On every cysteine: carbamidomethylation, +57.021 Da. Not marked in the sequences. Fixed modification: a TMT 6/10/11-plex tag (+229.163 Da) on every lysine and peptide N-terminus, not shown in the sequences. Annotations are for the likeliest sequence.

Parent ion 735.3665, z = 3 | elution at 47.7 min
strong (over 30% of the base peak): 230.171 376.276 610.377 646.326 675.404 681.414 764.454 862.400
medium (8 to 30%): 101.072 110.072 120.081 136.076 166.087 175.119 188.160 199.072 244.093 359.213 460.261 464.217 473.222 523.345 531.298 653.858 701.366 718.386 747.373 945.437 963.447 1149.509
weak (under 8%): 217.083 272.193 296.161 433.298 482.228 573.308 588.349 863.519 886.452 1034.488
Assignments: 376.276 y1 | 523.345 y2 | 610.377 y3 | 681.414 y4 | 359.213 b1 | 460.261 b2 | 531.298 b3 | 646.326 b4 | 747.373 b5 | 862.400 b6 | 963.447 b7 | 1034.488 b8 | 1149.509 b9 | 764.454 y5-CH4SO | 863.519 y6-CH4SO | 945.437 b7-H2O | 199.072 DT-H2O internal | 217.083 DT internal | 244.093 DQ internal | 101.072 imm. Q | 120.081 imm. F | 230.171 whole tag
Proposed sequence: ETADTDTADQVM(+15.99)ASFK, probability 99%
Mods: oxidation on M12 | Elemental formula: C87[13C]8H152N20[15N]2O35S | Explained intensity: 70% | Backbone bonds with an ion: 13 of 15 | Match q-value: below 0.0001 | Organism: Mus musculus | Measured neutral mass: 2203.078 Da | Residues whose order the peaks leave open: Q10-M12

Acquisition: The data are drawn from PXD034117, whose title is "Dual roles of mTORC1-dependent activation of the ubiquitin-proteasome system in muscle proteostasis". The sample was sourced from Mus musculus. Sample conditions: material: skeletal muscle. For digestion, trypsin was used. MS used: Q Exactive HF.